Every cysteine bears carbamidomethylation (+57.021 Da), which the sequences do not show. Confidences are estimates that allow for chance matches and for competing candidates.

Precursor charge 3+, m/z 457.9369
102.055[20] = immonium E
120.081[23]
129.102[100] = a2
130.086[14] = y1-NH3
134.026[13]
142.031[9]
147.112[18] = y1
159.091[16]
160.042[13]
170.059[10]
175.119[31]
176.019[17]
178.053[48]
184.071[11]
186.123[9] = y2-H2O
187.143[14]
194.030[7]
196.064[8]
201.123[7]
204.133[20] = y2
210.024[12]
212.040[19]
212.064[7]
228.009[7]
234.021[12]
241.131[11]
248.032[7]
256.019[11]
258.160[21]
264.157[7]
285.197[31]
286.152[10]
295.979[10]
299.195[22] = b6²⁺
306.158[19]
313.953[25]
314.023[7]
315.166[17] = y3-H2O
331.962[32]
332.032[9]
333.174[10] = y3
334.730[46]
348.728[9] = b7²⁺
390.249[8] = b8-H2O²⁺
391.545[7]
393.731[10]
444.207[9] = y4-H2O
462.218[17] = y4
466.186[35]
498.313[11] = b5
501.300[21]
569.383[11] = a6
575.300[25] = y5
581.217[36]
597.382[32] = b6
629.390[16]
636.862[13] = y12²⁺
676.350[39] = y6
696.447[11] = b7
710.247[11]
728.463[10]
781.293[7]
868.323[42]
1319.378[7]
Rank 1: VGRKGVVTLEEGK
Assignment confidence: 99%
Precursor error: +0.5 ppm
Intensity explained: 36%
Bonds covered: 9 of 12

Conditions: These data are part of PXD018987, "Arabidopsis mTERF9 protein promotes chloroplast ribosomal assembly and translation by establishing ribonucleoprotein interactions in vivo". Material from Arabidopsis thaliana was analysed. The digestion used trypsin. The experiment used Q Exactive as its mass spectrometer.